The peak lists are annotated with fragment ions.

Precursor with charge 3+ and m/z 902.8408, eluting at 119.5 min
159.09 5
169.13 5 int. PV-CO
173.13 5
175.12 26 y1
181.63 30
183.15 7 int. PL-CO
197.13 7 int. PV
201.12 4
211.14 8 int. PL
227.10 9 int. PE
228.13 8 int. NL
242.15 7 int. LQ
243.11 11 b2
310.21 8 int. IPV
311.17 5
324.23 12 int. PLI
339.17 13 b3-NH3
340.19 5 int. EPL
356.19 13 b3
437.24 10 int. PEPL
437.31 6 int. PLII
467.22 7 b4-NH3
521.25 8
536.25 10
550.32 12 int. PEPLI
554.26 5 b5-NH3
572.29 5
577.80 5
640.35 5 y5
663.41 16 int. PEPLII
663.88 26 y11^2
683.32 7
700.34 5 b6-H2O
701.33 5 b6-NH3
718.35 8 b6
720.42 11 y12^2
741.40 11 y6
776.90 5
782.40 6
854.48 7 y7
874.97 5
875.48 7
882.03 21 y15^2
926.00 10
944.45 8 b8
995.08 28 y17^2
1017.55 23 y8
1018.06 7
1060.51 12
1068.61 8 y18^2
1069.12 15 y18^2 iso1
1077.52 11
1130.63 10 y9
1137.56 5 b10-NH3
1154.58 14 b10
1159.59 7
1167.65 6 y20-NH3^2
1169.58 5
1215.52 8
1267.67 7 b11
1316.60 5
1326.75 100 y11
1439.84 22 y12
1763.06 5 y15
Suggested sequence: QNLQSFPEPLIIPVLYLTNLTHR (prob. 0.99)
Chemical formula: C126H200N32O34
Precursor mass error: +3.7 ppm
Backbone bonds with an ion: 14 of 22
Observed mass: 2705.501 Da

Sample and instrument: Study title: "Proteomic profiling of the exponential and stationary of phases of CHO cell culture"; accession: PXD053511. Biological source: Cricetulus griseus. Conditions of this sample: strain: CHO-K1GS (non-antibody producing); material: cell pellet; medium: CD FortiCHO with 4 mM L-glutamine; treatment: cycloheximide before harvest; dose: 100 µg/ml for 5 min; time: 96 h (exponential phase). Proteins were cut into peptides with trypsin. Note that the data were acquired on Orbitrap Eclipse with HCD fragmentation.